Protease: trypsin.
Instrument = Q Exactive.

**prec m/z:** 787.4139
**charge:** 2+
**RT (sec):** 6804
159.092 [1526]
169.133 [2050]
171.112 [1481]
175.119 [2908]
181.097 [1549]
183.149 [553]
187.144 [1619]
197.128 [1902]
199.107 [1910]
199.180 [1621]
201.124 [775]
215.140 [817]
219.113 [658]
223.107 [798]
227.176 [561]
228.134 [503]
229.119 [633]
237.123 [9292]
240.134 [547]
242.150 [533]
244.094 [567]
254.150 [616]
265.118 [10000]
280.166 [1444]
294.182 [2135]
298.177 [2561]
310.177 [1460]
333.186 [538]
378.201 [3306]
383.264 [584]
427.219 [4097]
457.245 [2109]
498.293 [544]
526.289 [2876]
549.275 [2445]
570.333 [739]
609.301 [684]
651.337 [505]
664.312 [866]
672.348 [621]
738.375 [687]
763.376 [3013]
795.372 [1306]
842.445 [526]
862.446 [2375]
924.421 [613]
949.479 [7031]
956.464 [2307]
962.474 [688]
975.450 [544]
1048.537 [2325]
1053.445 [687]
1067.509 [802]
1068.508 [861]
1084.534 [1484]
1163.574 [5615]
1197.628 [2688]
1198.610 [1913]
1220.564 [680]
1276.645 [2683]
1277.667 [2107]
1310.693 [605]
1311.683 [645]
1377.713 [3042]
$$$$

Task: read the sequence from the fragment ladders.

Given a precursor m/z of 787.4139 and a charge of 2+, the neutral mass equals 1572.813 Da.

y-ion ladder, read starting at the C-terminus, from H2O plus a proton (19.018):
y1 175.119: +156.101 = R
y? 549.275: +374.156 = a gap, not read here
y? 664.312: +115.037 = D
y? 763.376: +99.064 = V
y? 862.446: +99.070 = V
y? 949.479: +87.033 = S
y? 1048.537: +99.058 = V
y? 1163.574: +115.037 = D
y? 1276.645: +113.071 = L/I
What is left from the last y ion to MH+: 297.18 = a gap, not read here

b series (read from the N-terminus; start 1.007, a proton):
b2 197.128: +196.121 = tentatively P + V, order unknown
b3 298.177: +101.049 = T
b5 526.289: +228.112 = tentatively D + L/I, or E + V, or M + P, order unknown

What the steps support is {196.121}TLDVSVVD{374.156}R; they leave the rest open. Each L may be isoleucine.

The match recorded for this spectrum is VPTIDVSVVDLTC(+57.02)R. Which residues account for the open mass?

196.121 = VP (calculated 196.121)
374.156 = LTC(+57.02) (calculated 374.162)
Calculated mass 1572.818 Da; observed 1572.813 Da.

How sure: 0.99
Marked peaks:
mz,ion
169.133,a2
175.119,y1
197.128,b2
280.166,b3-H2O
298.177,b3
427.219,internal PTID
498.293,a5
526.289,b5
549.275,y4
664.312,y5
763.376,y6
862.446,y7
949.479,y8
1048.537,y9
1163.574,y10
1276.645,y11
1377.713,y12